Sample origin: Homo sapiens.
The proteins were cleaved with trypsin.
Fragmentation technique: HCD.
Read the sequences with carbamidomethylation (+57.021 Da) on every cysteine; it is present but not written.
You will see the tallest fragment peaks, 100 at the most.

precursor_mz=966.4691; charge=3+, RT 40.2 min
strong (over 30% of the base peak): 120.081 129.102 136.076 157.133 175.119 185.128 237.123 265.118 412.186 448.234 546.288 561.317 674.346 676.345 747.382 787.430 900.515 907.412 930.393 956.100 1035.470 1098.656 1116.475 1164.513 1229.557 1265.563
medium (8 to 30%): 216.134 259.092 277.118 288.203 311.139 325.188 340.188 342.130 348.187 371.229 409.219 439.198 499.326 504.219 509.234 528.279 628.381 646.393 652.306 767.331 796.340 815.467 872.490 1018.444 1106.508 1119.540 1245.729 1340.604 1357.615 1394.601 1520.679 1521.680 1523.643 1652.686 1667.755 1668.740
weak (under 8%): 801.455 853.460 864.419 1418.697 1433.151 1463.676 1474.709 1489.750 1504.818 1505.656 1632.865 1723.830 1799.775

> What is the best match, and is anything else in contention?
ALVSKFPELLFEEETEQCADLCLR
Assignment confidence: 0.99

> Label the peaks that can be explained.
175.119 -> y1 +R, 288.203 -> y2 +L, 448.234 -> y3 +C, 561.317 -> y4 +L, 676.345 -> y5 +D, 747.382 -> y6 +A, 907.412 -> y7 +C, 1035.470 -> y8 +Q, 1164.513 -> y9 +E, 1265.563 -> y10 +T, 1394.601 -> y11 +E, 1523.643 -> y12 +E, 1652.686 -> y13 +E, 185.128 -> b2 +AL, 371.229 -> b4 +VS, 499.326 -> b5 +K, 646.393 -> b6 +F, 872.490 -> b8 +PE, 1098.656 -> b10 +LL, 1245.729 -> b11 +F, 1632.865 -> b14 +EEE, 1018.444 -> y8-NH3, 509.234 -> y8-H2O++, 628.381 -> b6-H2O, 157.133 -> a2, 216.134 -> internal SK, 259.092 -> internal EE, 277.118 -> internal FE, 340.188 -> internal PEL, 120.081 -> immonium F

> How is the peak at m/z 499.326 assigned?
m/z 499.326 is labelled b5, which refers to the first 5 residues (ALVSK), charge 1+.

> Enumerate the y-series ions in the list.
y1, y2, y3, y4, y5, y6, y7, y8, y9, y10, y11, y12 and y13.

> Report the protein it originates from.
Dedicator of cytokinesis protein 7 (DOCK7, Q96N67), residues 1533 to 1556.